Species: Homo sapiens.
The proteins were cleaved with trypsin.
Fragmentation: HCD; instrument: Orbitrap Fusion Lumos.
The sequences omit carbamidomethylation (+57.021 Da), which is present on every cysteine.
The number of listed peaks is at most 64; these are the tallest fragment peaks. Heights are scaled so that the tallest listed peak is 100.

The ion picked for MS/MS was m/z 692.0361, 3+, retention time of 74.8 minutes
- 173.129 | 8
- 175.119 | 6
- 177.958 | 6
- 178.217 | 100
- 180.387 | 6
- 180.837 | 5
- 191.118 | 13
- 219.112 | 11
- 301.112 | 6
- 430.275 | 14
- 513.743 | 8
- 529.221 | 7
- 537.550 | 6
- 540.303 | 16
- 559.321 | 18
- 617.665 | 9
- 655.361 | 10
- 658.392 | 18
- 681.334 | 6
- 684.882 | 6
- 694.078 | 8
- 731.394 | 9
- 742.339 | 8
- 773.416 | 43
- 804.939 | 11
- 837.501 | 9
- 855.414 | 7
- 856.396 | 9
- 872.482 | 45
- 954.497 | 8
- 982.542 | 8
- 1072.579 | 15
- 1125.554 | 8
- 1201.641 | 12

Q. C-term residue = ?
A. R, that is, arginine.

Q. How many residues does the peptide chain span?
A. 18 residues in total.

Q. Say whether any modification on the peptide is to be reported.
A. Yes, the peptide is modified: a diglycine remnant of ubiquitin on K7.

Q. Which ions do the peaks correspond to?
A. y1 175.119 | y4 430.275 | y5 559.321 | y6 658.392 | y7 773.416 | y8 872.482 | y10 1072.579 | y11 1201.641 | b2 219.112 | a2 191.118

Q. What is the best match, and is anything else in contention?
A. FAANINK(gg)ESIVDVEGVVR (confidence 99%)

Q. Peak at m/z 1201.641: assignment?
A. Ion y11 is the peak at m/z 1201.641: the last 11 residues (ESIVDVEGVVR), charge 1+.

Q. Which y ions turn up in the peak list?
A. y1, y4, y5, y6, y7, y8, y10 and y11.

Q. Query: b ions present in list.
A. b2.